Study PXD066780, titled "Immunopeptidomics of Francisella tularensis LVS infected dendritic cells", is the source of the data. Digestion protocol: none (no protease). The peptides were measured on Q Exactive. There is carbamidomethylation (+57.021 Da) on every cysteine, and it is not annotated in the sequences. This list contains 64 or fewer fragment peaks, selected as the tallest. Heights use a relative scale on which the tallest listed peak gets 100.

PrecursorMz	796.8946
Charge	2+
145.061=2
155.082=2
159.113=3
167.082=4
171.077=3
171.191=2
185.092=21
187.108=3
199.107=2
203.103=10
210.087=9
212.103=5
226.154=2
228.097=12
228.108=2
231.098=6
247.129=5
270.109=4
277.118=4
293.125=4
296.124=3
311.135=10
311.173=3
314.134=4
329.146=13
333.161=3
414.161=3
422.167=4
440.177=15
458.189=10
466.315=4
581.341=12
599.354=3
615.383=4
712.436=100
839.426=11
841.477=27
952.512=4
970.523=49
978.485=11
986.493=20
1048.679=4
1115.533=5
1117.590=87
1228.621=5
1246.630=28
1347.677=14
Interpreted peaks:
y2 +DL	247.129
y5 +RVI	615.383
y6 +P	712.436
y7 +E	841.477
y8 +E	970.523
y9 +F	1117.590
y10 +E	1246.630
y11 +T	1347.677
b2 +GS	145.061
y8-H2O	952.512
y10-H2O	1228.621
b3-H2O	228.097
b4-H2O	329.146
b5-H2O	458.189
int TT-H2O	185.092
int TT	203.103
int TE	231.098
int EF	277.118
int PRVI	466.315
int PRVID	581.341
Likeliest peptide: GSTTEFEEPRVIDL - secure, 99%
Chemical formula: C69H109N17O26
Share of listed intensity explained: 74%
Bond coverage: 9 of 13
Precursor neutral mass: 1591.775 Da
Order taken from the database: G1-S2, R10-I12, D13-L14